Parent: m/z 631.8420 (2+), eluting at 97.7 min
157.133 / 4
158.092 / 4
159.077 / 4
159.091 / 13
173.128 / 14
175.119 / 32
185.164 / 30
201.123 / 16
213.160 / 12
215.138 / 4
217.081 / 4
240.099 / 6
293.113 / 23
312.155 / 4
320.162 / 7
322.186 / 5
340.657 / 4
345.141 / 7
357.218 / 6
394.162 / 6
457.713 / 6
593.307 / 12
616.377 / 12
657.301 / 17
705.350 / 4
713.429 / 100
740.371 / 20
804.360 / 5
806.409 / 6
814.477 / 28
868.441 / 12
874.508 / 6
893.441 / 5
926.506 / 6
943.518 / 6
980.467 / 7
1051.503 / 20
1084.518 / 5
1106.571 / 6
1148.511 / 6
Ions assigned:
mz,ion
158.092,y1-NH3
159.077,GT internal
175.119,y1
215.138,TI internal
293.113,YE internal
320.162,b3
357.218,y7 2+
394.162,YET internal
616.377,y6
713.429,y7
814.477,y8
943.518,y9
Peptide candidates:
* GVYETPGGTILR	weak
* GVYETPGGTLLR	weak
Precursor neutral mass: 1261.669 Da

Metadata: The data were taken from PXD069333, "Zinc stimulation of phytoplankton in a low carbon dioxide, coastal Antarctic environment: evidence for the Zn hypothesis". Shipboard incubation experiments with natural coastal Antarctic phytoplankton communities tested whether zinc, iron and vitamin B12 limit growth. Seawater was amended with iron, zinc, B12, combinations, or the iron chelator desferrioxamine B, and the biomass was analysed by metaproteomics to detect zinc and iron stress proteins. Sample conditions: organism: marine phytoplankton community (marine metagenome); material: seawater particulate biomass on GFF filter; setting: coastal Antarctic surface ocean, shipboard incubation; treatment: unamended control. enzyme=trypsin. MS/MS acquired on Orbitrap Fusion.